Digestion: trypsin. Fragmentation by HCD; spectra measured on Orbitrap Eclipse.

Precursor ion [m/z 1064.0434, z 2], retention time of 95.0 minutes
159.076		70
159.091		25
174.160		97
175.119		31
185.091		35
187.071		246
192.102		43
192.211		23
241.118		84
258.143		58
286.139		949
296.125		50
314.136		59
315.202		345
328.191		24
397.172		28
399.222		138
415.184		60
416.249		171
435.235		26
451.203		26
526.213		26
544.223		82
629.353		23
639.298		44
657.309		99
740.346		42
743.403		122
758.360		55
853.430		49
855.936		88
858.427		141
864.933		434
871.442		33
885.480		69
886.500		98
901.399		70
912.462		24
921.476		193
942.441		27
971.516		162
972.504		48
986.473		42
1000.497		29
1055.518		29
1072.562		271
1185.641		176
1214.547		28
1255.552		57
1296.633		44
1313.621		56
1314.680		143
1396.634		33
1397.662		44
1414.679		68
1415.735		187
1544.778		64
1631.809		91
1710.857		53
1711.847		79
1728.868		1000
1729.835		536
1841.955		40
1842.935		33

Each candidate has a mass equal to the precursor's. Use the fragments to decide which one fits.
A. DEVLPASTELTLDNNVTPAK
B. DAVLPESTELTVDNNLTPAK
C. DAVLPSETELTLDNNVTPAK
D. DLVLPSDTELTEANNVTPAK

Answer: C, DAVLPSETELTLDNNVTPAK. Matched ions (b and y): 13 for A, 18 for B, 21 for C and 7 for D.

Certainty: 99%
Peaks accounted for: 159.08 [a(2)+]; 185.09 [int. PS]; 187.07 [b(2)+]; 258.14 [a(3)+]; 286.14 [b(3)+]; 296.13 [int. PSE-H2O]; 314.14 [int. PSE]; 315.20 [y(3)+]; 399.22 [b(4)+]; 415.18 [int. PSET]; 416.25 [y(4)+]; 544.22 [int. PSETE]; 657.31 [int. PSETEL]; 743.40 [y(7)+]; 855.94 [y(16)-H2O++]; 858.43 [y(8)+]; 864.93 [y(16)++]; 912.46 [y(17)-H2O++]; 921.48 [y(17)++]; 942.44 [b(9)+]; 971.52 [y(9)+]; 1055.52 [b(10)+]; 1072.56 [y(10)+]; 1185.64 [y(11)+]; 1314.68 [y(12)+]; 1415.74 [y(13)+]; 1544.78 [y(14)+]; 1631.81 [y(15)+]; 1710.86 [y(16)-H2O+]; 1711.85 [b(16)+]; 1728.87 [y(16)+]; 1841.96 [y(17)+]